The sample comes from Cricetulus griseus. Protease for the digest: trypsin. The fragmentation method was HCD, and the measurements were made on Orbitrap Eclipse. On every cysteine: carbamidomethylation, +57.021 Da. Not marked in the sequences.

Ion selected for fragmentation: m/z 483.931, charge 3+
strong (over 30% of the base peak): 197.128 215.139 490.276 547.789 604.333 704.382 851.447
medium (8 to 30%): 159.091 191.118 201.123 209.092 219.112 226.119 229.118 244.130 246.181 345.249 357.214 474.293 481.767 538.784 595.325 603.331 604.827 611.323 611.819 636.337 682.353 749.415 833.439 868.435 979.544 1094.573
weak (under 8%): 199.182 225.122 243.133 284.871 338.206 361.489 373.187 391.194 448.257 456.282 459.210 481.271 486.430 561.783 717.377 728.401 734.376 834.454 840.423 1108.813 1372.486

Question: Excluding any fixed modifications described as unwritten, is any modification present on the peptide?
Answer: Modifications to report: none.

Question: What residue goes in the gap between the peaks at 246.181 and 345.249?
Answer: Observed 99.068, residue mass 99.068, matched to valine (V).

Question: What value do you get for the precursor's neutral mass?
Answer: Evaluating 3 × (m/z − 1.00728) gives 1448.771 Da.

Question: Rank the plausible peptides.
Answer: EIIDKFTEEVVK
Estimated probability: 99%

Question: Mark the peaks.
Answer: 201.123 -> internal ID-28, 215.139 -> a2, 225.122 -> b2-18, 229.118 -> internal ID, 243.133 -> b2, 244.130 -> internal DK, 246.181 -> y2, 338.206 -> b3-18, 345.249 -> y3, 357.214 -> internal IDK, 391.194 -> internal DKF, 456.282 -> y4-18, 459.210 -> internal TEEV, 474.293 -> y4, 481.271 -> y8-18^2+, 481.767 -> y8-17^2+, 490.276 -> y8^2+, 538.784 -> y9-18^2+, 547.789 -> y9^2+, 595.325 -> y10-18^2+, 603.331 -> y5, 604.333 -> y10^2+, 704.382 -> y6, 728.401 -> b6-18, 833.439 -> y7-18, 851.447 -> y7, 979.544 -> y8, 1094.573 -> y9